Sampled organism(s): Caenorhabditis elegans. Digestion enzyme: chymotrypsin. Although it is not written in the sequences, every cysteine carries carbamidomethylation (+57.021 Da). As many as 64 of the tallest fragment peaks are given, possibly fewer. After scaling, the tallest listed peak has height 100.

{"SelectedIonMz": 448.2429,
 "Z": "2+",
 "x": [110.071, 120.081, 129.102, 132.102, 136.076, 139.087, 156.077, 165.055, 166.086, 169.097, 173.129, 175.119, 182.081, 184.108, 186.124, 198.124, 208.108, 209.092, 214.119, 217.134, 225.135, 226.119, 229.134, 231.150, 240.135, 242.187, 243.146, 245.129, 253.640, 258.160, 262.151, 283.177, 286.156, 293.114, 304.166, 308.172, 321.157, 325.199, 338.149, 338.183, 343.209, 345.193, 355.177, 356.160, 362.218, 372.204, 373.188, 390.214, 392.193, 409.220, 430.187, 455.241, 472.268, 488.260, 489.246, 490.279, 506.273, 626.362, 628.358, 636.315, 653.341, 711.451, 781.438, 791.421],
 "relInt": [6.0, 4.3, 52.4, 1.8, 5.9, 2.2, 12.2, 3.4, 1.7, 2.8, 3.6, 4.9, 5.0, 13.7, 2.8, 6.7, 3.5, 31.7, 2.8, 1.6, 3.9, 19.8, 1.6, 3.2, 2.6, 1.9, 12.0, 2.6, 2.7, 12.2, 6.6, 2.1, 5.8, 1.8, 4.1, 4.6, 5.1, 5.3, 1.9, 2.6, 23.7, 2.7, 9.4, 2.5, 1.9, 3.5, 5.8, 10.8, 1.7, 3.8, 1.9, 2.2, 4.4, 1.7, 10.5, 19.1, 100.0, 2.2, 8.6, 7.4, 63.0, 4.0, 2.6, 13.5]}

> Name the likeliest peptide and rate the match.
- NKFPARY - 99%

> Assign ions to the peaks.
506.273: y4, 653.341: y5, 226.119: b2-NH3, 243.146: b2, 390.214: b3, 489.246: y4-NH3, 636.315: y5-NH3, 136.076: Y immonium, 373.188: b3-NH3, 325.199: int PAR, 321.157: y2-NH3, 182.081: y1, 472.268: int FPAR, 120.081: F immonium, 225.135: b2-H2O, 409.220: y3, 372.204: b3-H2O, 169.097: int PA, 253.640: y4²⁺, 245.129: y4-NH3²⁺, 781.438: y6, 338.183: y2, 362.218: a3, 488.260: y4-H2O, 392.193: y3-NH3

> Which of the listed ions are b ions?
b2 and b3.

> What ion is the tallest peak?
m/z 506.273: y4, the last 4 residues (PARY), charge 1+.